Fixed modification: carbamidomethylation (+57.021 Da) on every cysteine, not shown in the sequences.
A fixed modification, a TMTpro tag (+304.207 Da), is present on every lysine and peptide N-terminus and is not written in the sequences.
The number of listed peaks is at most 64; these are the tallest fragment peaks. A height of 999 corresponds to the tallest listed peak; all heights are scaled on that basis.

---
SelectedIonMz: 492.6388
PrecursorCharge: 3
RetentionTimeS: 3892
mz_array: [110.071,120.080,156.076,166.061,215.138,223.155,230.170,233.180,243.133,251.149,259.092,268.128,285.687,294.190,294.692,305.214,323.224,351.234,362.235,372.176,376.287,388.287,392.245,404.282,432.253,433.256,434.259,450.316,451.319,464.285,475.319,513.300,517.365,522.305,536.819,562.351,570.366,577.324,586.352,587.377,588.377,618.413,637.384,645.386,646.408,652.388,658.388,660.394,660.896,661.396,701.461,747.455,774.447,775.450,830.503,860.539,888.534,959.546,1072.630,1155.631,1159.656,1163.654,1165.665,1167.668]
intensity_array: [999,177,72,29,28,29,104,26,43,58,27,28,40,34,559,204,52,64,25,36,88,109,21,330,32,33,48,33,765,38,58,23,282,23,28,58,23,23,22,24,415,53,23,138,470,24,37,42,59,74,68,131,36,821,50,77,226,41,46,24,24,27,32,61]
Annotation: 451.319 y1 +K; 588.377 y2 +H; 294.692 y2^2+; 701.461 y3 +L; 351.234 y3^2+; 830.503 y4 +E; 959.546 y5 +E; 1072.630 y6 +L; 536.819 y6^2+; 404.282 b1 +V; 517.365 b2 +L; 646.408 b3 +E; 775.450 b4 +E; 888.534 b5 +L; 513.300 b6^2+ +H; 570.366 y2-18; 376.287 a1; 618.413 a3; 747.455 a4; 860.539 a5; 215.138 int. LE-28; 223.155 int. LH-28; 243.133 int. LE; 251.149 int. LH; 259.092 int. EE; 372.176 int. LEE; 110.071 imm. H; 305.214 whole tag
Sequence: VLEELHK - confident
Molecular formula: C55[13C]14H116N12[15N]4O18
Calculated mass: 1474.9005 Da
Mass error: -4.0 ppm
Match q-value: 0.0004
From protein: Isoform 6 of Tropomyosin alpha-1 chain (TPM1, P09493-6)
Organism: Homo sapiens
Measured neutral mass: 1474.895 Da

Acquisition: This one is from Homo sapiens. Digested with trypsin. Instrument: Orbitrap Exploris 480, HCD.